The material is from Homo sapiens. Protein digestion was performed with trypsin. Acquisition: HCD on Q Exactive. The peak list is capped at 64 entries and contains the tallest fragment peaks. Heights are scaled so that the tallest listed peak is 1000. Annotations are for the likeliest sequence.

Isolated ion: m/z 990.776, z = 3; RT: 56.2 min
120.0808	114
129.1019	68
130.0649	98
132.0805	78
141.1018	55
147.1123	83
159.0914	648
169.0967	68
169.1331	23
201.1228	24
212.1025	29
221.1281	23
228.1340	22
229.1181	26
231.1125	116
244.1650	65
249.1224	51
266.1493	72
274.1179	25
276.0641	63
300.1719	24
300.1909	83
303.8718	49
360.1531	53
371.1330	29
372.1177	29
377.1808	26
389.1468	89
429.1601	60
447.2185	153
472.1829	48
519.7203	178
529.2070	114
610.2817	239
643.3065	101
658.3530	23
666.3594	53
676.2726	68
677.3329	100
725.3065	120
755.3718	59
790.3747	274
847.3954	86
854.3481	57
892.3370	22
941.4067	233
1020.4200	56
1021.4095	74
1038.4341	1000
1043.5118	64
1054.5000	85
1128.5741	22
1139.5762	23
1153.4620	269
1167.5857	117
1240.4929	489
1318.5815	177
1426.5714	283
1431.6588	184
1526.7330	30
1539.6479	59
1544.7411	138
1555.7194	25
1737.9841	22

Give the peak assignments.
147.1123: y1 +K, 447.2185: y4 +GNE, 610.2817: y5 +Y, 725.3065: y6 +D, 854.3481: y7 +E, 1038.4341: y9 +PS, 519.7203: y9(2+), 1153.4620: y10 +D, 1240.4929: y11 +S, 1426.5714: y12 +W, 1539.6479: y13 +L, 249.1224: b2 +FT, 643.3065: b6, 790.3747: b7 +F, 847.3954: b8 +G, 1043.5118: b10 +PV, 1318.5815: b12 +C[+57.0215]D, 1431.6588: b13 +L, 1544.7411: b14 +L, 129.1019: y1-H2O, 1020.4200: y9-H2O, 1021.4095: y9-NH3, 231.1125: b2-H2O, 360.1531: b3-H2O, 1526.7330: b14-H2O, 221.1281: a2, 141.1018: internal PA-CO, 169.0967: internal PA, 201.1228: internal DL-CO, 229.1181: internal DL, 266.1493: internal PPA, 274.1179: internal WS, 276.0641: internal C[+57.0215]D, 300.1719: internal LW, 389.1468: internal C[+57.0215]DL, 429.1601: internal DPSE, 472.1829: internal PVC[+57.0215]D, 120.0808: imm F, 159.0914: imm W

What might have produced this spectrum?
1) FTEPPAFGPVC[+57.0215]DLLWSDPSEDYGNEK [99%]

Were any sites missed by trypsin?
None were missed.

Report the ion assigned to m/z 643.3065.
What appears at m/z 643.3065 is b6, namely the first 6 residues (FTEPPA), charge 1+.

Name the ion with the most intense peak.
Assignment for m/z 1038.4341: y9, i.e. the last 9 residues (PSEDYGNEK), charge 1+.

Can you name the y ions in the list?
y1, y4, y5, y6, y7, y9, y10, y11, y12 and y13.